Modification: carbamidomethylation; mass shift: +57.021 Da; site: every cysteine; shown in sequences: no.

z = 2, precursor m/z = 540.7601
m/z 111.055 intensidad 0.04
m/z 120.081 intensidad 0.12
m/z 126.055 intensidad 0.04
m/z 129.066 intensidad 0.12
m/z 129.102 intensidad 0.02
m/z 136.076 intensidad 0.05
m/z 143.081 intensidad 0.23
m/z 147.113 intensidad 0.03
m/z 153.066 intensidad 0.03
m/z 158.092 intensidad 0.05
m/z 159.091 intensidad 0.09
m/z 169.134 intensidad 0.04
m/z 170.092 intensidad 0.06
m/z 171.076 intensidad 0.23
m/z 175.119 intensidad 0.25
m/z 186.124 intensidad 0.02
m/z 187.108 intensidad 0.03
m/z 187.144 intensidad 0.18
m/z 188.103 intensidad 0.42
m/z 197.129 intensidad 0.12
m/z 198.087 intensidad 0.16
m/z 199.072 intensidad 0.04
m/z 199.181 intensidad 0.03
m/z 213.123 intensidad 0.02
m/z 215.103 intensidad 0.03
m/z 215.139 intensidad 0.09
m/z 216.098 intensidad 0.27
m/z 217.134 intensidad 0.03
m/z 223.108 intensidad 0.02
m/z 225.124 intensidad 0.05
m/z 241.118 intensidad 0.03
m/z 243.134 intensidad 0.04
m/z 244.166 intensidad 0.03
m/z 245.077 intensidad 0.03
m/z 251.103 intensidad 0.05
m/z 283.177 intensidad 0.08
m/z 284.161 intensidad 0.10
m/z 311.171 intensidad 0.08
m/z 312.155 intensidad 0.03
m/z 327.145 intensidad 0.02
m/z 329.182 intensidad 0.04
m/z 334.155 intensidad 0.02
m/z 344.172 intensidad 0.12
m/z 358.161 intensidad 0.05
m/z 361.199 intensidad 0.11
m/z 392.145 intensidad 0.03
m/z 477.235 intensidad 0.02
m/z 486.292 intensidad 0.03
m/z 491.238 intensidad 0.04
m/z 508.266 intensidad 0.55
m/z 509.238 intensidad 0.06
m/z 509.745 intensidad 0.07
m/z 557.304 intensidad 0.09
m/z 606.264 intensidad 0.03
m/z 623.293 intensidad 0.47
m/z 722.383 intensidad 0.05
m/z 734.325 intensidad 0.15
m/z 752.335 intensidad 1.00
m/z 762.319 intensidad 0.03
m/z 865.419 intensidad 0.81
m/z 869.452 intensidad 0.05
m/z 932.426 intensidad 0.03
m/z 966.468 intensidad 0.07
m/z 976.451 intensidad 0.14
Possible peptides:
1. NTLEDFWR [99%]
Theoretical neutral mass: 1079.5036 Da
Intensity explained: 74%
Bond coverage: 7 of 7
Source protein: Threonine--tRNA ligase (thrS, A0A857DG65)
Organism: Dehalobacter restrictus
Order not fixed by the main ion series: none
Matched peaks: 120.081 (immonium F), 158.092 (y(1)-17), 159.091 (immonium W), 175.119 (y(1)), 187.144 (TL-28 internal), 188.103 (a(2)), 197.129 (TL-18 internal), 198.087 (b(2)-18), 199.072 (b(2)-17), 215.139 (TL internal), 216.098 (b(2)), 225.124 (LE-18 internal), 243.134 (LE internal), 245.077 (ED internal), 311.171 (b(3)-18), 329.182 (b(3)), 334.155 (FW internal), 344.172 (y(2)-17), 358.161 (LED internal), 361.199 (y(2)), 392.145 (EDF internal), 491.238 (y(3)-17), 508.266 (y(3)), 606.264 (y(4)-17), 623.293 (y(4)), 734.325 (y(5)-18), 752.335 (y(5)), 865.419 (y(6)), 966.468 (y(7))

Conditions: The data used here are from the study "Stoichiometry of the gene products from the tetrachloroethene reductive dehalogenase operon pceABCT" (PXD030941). Organism(s): Dehalobacter restrictus. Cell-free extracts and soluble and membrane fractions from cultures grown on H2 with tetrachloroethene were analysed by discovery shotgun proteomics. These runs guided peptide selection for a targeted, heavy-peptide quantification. Protease used: trypsin. MS instrument: Orbitrap Exploris 480 | fragmentation: HCD.